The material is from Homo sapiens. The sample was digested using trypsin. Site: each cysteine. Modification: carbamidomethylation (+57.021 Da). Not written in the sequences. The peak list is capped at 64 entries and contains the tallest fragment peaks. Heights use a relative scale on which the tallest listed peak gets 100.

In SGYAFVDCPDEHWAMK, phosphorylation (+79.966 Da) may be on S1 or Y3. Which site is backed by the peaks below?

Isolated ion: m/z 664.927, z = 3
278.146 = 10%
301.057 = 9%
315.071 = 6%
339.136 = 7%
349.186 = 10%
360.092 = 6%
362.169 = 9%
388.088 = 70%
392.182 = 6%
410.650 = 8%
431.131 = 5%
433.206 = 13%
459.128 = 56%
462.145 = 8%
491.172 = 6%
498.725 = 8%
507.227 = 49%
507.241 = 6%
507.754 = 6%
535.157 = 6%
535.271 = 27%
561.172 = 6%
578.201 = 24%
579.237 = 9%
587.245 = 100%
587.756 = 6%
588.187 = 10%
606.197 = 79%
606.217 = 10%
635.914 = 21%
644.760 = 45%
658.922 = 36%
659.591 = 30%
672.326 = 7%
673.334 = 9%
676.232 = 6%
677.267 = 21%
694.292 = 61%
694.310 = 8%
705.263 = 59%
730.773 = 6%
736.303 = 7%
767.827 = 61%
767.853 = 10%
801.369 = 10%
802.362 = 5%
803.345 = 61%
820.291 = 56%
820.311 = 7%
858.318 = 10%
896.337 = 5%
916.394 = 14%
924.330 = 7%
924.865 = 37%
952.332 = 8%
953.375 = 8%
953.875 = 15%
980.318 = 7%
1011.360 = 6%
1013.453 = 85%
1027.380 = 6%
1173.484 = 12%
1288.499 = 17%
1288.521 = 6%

The signal assigned to y14++ at 924.865 and y15++ at 953.375 is compatible with Y3 and not with S1. The modification is on Y3: SGY(+79.97)AFVDCPDEHWAMK.

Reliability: almost certain, 99%
Assigned peaks: {"301.06": "internal-GY(+79.97)", "315.07": "internal-Y(+79.97)A", "349.19": "y3", "360.09": "a3", "362.17": "internal-FVD", "388.09": "b3", "392.18": "y6-H2O++", "431.13": "a4", "433.21": "internal-AFVD", "459.13": "b4", "462.15": "internal-Y(+79.97)AF", "507.23": "y8++", "535.27": "y4", "578.20": "a5", "587.25": "y9++", "588.19": "b5-H2O", "606.20": "b5", "635.91": "y15+++", "644.76": "y10++", "658.92": "prec-H2O+++", "672.33": "y5", "677.27": "a6", "694.29": "y11++", "705.26": "b6", "736.30": "internal-PDEHWA", "767.83": "y12++", "801.37": "y6", "803.35": "y13++", "820.29": "b7", "858.32": "b14++", "916.39": "y7", "924.87": "y14++", "952.33": "a8", "953.38": "y15++", "953.88": "y15++ 13C", "980.32": "b8", "1013.45": "y8", "1173.48": "y9", "1288.50": "y10"}